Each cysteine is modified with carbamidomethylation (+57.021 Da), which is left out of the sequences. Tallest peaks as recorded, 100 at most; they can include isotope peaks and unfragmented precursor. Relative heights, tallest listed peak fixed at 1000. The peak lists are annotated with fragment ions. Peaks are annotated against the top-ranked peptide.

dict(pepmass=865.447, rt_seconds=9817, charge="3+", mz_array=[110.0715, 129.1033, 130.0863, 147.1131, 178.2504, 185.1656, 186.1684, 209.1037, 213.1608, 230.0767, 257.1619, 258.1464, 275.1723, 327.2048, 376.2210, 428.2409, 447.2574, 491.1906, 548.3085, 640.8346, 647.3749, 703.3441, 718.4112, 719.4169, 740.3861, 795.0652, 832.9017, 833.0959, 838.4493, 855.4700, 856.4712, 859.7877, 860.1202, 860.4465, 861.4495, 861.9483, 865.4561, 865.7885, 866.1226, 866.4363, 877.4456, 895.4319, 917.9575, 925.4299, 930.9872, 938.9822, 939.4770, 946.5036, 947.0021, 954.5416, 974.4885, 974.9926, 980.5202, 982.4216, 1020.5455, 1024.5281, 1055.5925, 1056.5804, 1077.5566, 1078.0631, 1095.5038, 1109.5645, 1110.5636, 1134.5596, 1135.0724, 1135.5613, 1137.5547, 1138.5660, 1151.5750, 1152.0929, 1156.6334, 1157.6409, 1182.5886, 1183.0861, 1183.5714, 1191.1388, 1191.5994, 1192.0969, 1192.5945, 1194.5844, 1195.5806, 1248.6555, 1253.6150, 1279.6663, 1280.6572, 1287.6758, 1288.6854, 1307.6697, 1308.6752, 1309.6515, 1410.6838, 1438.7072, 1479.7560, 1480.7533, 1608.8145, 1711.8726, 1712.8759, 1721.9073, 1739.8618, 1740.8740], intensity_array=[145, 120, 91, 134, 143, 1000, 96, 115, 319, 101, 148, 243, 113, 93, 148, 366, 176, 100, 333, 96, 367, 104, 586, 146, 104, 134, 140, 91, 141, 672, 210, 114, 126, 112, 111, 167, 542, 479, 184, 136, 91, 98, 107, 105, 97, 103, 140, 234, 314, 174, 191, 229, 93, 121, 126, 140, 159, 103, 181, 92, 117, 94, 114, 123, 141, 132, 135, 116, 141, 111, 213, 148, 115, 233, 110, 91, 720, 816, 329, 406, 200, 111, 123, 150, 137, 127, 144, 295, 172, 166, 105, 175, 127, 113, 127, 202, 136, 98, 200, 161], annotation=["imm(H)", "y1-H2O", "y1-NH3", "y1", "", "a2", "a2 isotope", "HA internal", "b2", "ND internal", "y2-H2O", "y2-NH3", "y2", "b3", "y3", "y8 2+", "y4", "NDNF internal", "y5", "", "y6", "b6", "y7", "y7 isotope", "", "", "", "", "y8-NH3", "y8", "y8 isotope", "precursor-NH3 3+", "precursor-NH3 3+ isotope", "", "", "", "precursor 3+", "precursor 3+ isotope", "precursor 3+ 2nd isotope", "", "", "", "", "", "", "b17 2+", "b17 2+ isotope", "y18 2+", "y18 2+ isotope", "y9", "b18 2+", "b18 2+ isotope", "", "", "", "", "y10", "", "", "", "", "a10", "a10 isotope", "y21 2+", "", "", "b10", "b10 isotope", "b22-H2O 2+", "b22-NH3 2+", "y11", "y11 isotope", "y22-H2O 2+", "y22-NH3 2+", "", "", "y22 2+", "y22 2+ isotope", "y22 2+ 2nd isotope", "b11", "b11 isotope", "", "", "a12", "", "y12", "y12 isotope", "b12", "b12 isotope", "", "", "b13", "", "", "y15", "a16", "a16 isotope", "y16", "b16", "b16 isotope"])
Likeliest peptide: VINDNFGIIEGLMTTVHAVTATQK, carrying a sodium ion in place of a proton (+21.982 Da) at an undetermined site, probability 0.90
Neutral mass: 2593.319 Da

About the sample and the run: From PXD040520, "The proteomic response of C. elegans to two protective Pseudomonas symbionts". Species sampled: Caenorhabditis elegans. The sample: material: whole body; genotype: wild type; treatment: Pseudomonas lurida MYb11; time: 12 h post L4 (young adult); medium: peptone-free medium plates. For digestion, trypsin was used. Precursors were fragmented using HCD; instrument: Orbitrap Fusion Lumos.